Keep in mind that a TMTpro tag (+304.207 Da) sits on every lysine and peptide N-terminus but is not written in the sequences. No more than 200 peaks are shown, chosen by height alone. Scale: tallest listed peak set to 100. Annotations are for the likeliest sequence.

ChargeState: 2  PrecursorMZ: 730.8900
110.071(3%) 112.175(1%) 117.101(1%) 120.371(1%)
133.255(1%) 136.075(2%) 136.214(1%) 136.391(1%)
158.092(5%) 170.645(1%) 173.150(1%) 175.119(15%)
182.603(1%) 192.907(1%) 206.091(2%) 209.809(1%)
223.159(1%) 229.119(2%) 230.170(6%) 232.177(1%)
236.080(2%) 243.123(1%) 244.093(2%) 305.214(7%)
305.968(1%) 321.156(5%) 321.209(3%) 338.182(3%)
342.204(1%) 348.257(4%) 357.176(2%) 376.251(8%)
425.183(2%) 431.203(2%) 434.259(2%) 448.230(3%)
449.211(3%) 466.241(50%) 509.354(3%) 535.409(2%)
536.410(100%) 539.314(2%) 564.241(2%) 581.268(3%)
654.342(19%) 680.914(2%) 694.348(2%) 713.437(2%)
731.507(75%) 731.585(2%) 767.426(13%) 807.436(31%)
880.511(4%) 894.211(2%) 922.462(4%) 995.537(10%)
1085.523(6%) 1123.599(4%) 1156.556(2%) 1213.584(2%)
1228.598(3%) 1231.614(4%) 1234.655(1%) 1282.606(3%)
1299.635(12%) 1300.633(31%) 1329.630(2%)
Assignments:
mz,ion
175.119,y1 +R
338.182,y2 +Y
466.241,y3 +Q
581.268,y4 +D
694.348,y5 +L
807.436,y6 +I
922.462,y7 +D
1085.523,y8 +Y
376.251,b1 +A
539.314,b2 +Y
654.342,b3 +D
767.426,b4 +I
880.511,b5 +L
995.537,b6 +D
1123.599,b7 +Q
158.092,y1-NH3
321.156,y2-NH3
448.230,y3-H2O
449.211,y3-NH3
564.241,y4-NH3
348.257,a1
229.119,internal DI
244.093,internal DQ
342.204,internal DIL
357.176,internal LDQ
136.075,Y immonium
305.214,cleaved tag
Proposed peptide: AYDILDQYR [near certain]
Calculated mass: 1459.7632 Da; Share of listed intensity explained: 42%; Bonds covered: 8 of 8; Observed mass: 1459.765 Da; Termini: one end was not made by the enzyme

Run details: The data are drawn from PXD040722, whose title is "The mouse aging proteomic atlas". The biological source of the sample is Mus musculus. Sample details: strain: C57BL/6J; genotype: wild type; mixed in run: ages 6, 15, 24 and 30 months. The protease here was trypsin. Instrument of acquisition: Orbitrap Fusion Lumos.